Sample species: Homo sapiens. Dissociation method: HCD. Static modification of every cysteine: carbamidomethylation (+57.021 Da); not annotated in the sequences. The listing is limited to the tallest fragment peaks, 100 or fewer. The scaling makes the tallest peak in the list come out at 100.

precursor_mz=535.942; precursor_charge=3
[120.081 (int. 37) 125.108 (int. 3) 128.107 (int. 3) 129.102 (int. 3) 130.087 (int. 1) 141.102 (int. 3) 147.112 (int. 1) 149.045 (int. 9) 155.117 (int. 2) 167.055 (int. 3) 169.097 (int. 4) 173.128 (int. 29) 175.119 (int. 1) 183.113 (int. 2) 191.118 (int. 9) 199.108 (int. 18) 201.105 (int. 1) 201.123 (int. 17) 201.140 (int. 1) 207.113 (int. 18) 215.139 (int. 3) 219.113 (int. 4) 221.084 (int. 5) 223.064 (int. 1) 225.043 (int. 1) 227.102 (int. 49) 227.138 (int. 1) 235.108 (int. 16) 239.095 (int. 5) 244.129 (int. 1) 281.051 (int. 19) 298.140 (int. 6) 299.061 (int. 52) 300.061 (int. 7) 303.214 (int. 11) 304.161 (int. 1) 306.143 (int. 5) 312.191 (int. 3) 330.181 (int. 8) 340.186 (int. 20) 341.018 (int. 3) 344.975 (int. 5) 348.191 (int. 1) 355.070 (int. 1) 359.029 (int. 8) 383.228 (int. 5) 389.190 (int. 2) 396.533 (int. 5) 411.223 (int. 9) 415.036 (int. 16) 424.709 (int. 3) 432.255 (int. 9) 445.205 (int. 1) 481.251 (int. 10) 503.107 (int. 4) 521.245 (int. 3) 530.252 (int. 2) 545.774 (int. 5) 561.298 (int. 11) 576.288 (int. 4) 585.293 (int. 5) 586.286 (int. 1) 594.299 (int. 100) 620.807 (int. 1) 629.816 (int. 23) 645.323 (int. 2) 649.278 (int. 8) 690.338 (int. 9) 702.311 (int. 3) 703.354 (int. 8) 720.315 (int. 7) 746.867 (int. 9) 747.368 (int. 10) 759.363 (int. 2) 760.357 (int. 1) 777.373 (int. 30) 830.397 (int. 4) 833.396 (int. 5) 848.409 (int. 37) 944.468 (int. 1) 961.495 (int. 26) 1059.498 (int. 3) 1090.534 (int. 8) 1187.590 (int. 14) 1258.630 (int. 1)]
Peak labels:
147.112  y(1)
303.214  y(2)
432.255  y(3)
561.298  y(4)
690.338  y(5)
777.373  y(6)
389.190  y(6)++
848.409  y(7)
424.709  y(7)++
961.495  y(8)
481.251  y(8)++
1090.534  y(9)
545.774  y(9)++
1187.590  y(10)
594.299  y(10)++
1258.630  y(11)
629.816  y(11)++
703.354  y(12)++
746.867  y(13)++
201.123  b(2)
348.191  b(3)
645.323  b(6)
129.102  y(1)-H2O
130.087  y(1)-NH3
759.363  y(6)-H2O
830.397  y(7)-H2O
944.468  y(8)-NH3
585.293  y(10)-H2O++
620.807  y(11)-H2O++
183.113  b(2)-H2O
330.181  b(3)-H2O
173.128  a(2)
141.102  int. AP-CO
169.097  int. AP
191.118  int. FA-CO
199.108  int. PE-CO
207.113  int. SF-CO
219.113  int. FA
227.102  int. PE
235.108  int. SF
298.140  int. APE
306.143  int. SFA
340.186  int. PEI
411.223  int. APEI
445.205  int. FAPE
120.081  imm F
747.368  y(13)++ 13C
Call: ISFAPEIASEEERK 0.99
PTMs: none
Calculated monoisotopic mass: 1604.8046 Da
Explained intensity: 75%
Bonds covered: 13 of 13
Protein's organism: Homo sapiens
Order not fixed by the main ion series: none